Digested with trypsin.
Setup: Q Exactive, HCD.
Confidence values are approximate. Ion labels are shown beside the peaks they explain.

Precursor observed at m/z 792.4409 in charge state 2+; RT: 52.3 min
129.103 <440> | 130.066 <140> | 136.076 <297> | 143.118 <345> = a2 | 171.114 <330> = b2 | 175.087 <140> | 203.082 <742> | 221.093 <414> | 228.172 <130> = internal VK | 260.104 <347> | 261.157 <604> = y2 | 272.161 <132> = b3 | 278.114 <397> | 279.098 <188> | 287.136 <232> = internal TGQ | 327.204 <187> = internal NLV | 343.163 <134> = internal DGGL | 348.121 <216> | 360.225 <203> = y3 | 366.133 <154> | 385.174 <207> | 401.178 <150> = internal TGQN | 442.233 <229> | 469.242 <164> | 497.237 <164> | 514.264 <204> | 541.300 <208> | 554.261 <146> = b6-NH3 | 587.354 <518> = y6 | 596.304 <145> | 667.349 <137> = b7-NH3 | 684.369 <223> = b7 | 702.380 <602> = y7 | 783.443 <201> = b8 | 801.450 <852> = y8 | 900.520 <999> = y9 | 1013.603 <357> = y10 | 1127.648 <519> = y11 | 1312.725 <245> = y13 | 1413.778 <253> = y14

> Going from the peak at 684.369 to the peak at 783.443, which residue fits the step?
A residue mass of 99.068, that of valine (V), matches the observed gap of 99.074.

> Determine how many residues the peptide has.
Its length is 16 residues.

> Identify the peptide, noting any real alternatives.
#1 AVTGQNLVVDGGLVKN - high

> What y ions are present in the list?
y2, y3, y6, y7, y8, y9, y10, y11, y13 and y14.

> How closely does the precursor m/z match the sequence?
With a calculated m/z of 792.4412, the error comes to -0.4 ppm.

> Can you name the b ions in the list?
b2, b3, b7 and b8.

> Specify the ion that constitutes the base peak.
At m/z 900.520: y9, corresponding to the last 9 residues (VVDGGLVKN), charge 1+.